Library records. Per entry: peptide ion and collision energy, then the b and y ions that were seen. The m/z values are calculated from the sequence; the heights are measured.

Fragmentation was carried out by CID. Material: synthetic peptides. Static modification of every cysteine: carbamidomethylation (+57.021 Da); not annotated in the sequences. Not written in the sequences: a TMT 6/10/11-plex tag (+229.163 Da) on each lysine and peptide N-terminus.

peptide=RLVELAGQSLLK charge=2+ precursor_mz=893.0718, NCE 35
376.276 92 y1
386.271 21 b1
456.297 2 b6(2+)
473.300 2 y7(2+)
484.808 2 b7(2+)
489.360 40 y2
499.355 7 b2
548.837 6 b8(2+)
592.353 21 b9(2+)
598.424 21 b3
602.444 21 y3
643.898 1 y10(2+)
648.896 12 b10(2+)
689.476 39 y4
700.440 3 y11(2+)
705.438 10 b11(2+)
727.466 85 b4
817.534 15 y5
840.550 24 b5
874.556 72 y6
911.588 25 b6
945.593 41 y7
968.609 17 b7
1058.677 100 y8
1096.668 25 b8
1183.700 16 b9
1187.720 24 y9
1286.788 21 y10
1296.784 32 b10
1399.872 33 y11
1409.868 73 b11

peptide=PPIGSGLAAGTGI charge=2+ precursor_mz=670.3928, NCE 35
290.171 10 y3
347.193 28 y4
418.230 41 y5
489.267 24 y6
537.360 45 b3
594.381 10 b4
602.351 14 y7
659.372 10 y8
681.413 7 b5
738.435 3 b6
746.404 3 y9
803.426 34 y10
851.519 38 b7
922.556 83 b8
993.593 100 b9
1050.615 24 b10

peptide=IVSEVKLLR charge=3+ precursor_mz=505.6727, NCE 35
175.119 17 y1
288.203 2 y2
343.254 8 b1
379.776 2 y4(2+)
401.287 3 y3
429.310 60 y5(2+)
442.323 6 b2
493.832 2 y6(2+)
529.355 3 b3
537.348 7 y7(2+)
557.865 64 b6(2+)
586.882 28 y8(2+)
614.407 60 b7(2+)
658.397 24 b4
670.950 100 b8(2+)
757.466 2 b5
758.545 2 y4
857.613 1 y5
1073.688 1 y7

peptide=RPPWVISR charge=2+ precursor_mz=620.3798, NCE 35
175.119 1 y1
262.151 2 y2
375.235 2 y3
383.732 1 b4(2+)
386.271 48 b1
427.748 4 y7(2+)
433.266 4 b5(2+)
489.808 7 b6(2+)
533.324 13 b7(2+)
580.377 3 b3
660.383 1 y5
757.436 3 y6
766.456 2 b4
854.488 100 y7
865.525 4 b5
978.609 2 b6
1065.641 12 b7

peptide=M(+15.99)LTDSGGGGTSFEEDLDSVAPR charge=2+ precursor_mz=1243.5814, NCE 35
377.206 3 b1
442.277 3 y4
490.290 3 b2
529.309 100 y5
591.337 4 b3
644.336 12 y6
706.364 32 b4
733.344 1 y13(2+)
757.420 70 y7
793.396 4 b5
818.876 1 y16(2+)
847.387 2 y17(2+)
850.418 4 b6
872.447 22 y8
890.903 2 y18(2+)
907.439 6 b7
948.416 2 y19(2+)
964.461 6 b8
998.940 3 y20(2+)
1001.490 22 y9
1021.482 5 b9
1055.482 5 y21(2+)
1122.530 6 b10
1130.532 11 y10
1209.562 3 b11
1277.601 10 y11
1356.630 3 b12
1364.633 16 y12
1465.681 7 y13
1485.673 8 b13
1522.702 10 y14
1579.724 9 y15
1614.715 6 b14
1636.745 10 y16
1693.766 15 y17
1729.742 20 b15
1780.798 88 y18
1842.827 3 b16
1895.825 13 y19
1957.853 25 b17
1996.873 9 y20

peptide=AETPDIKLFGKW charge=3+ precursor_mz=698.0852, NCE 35
301.207 6 b1
430.250 13 b2
531.298 10 b3
562.355 4 y2
607.363 14 b7(2+)
618.897 6 y6(2+)
619.377 16 y3
663.905 16 b8(2+)
675.439 100 y7(2+)
732.953 2 y8(2+)
737.440 9 b9(2+)
743.377 68 b5
765.950 3 b10(2+)
766.445 14 y4
781.479 18 y9(2+)
832.003 18 y10(2+)
856.461 3 b6
879.529 11 y5
896.524 10 y11(2+)
1236.787 3 y6

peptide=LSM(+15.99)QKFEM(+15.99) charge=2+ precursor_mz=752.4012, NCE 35
343.254 12 b1
430.286 4 b2
531.823 12 b5(2+)
605.357 17 b6(2+)
669.878 100 b7(2+)
705.380 8 b4
1161.548 12 y7